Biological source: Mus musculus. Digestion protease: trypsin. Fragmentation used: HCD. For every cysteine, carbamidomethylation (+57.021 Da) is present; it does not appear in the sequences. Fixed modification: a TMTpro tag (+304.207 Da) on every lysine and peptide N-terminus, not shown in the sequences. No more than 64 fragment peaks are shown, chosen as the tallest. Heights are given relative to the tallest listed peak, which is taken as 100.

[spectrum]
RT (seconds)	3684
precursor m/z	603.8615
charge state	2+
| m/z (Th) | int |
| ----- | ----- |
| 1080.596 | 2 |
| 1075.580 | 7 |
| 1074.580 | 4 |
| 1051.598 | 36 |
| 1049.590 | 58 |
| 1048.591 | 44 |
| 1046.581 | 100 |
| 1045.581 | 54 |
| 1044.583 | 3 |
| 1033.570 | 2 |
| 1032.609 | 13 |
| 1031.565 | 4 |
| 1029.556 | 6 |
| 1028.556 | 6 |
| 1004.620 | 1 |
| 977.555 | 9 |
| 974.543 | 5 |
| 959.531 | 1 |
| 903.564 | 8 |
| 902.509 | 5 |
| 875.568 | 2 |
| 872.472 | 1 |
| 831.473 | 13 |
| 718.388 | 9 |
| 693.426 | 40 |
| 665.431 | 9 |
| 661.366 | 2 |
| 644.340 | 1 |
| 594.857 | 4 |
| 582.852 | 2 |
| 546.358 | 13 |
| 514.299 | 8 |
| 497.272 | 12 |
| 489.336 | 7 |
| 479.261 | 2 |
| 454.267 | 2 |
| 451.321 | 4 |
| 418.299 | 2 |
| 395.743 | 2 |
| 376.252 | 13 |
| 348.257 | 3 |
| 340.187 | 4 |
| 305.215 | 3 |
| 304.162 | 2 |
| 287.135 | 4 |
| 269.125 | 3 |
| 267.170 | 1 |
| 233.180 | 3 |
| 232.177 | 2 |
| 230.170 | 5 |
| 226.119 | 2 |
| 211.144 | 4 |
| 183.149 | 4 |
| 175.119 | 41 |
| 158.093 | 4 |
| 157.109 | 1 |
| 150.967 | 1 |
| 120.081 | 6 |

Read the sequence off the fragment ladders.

Precursor: m/z 603.8615; charge: 2+; neutral mass: 1205.708 Da.

y ions, from the C-terminus, starting at water plus a proton (19.018):
y1 175.119: +156.101 = R
y2 304.162: +129.043 = E
y4 514.299: +210.137 = a gap that fits L/I + P (order open)
y5 661.366: +147.067 = F
y6 718.388: +57.022 = G
y7 831.473: +113.085 = L/I
Remaining mass between the last y ion and MH+: 375.24 = A with the terminal +304.21

b ladder from the N-terminus, baseline proton = 1.007:
b1 376.252: +375.245 = A with the terminal +304.21
b2 489.336: +113.084 = L/I
b3 546.358: +57.022 = G
b4 693.426: +147.068 = F
b6 903.564: +210.138 = a gap that fits L/I + P (order open)
b7 1032.609: +129.045 = E
Spacing between the final b ion and MH+ minus water: 156.10 = R

The steps fix ALGF<210.138>ER, where a mass stands for residues that they leave open. L = Leu or Ile.

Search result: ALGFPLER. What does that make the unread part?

210.138: PL, 210.137 by calculation
Its calculated mass is 1205.709 Da, and the precursor gives 1205.708.

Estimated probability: 0.99
Fragment annotation: 120.081 imm(F); 157.109 y1-H2O; 158.093 y1-NH3; 175.119 y1; 287.135 y2-NH3; 304.162 y2; 305.215 cleaved tag; 340.187 int PLE; 348.257 a1; 376.252 b1; 489.336 b2; 497.272 y4-NH3; 514.299 y4; 546.358 b3; 594.857 p-H2O++; 644.340 y5-NH3; 661.366 y5; 665.431 a4; 693.426 b4; 718.388 y6; 831.473 y7; 875.568 a6; 903.564 b6; 1032.609 b7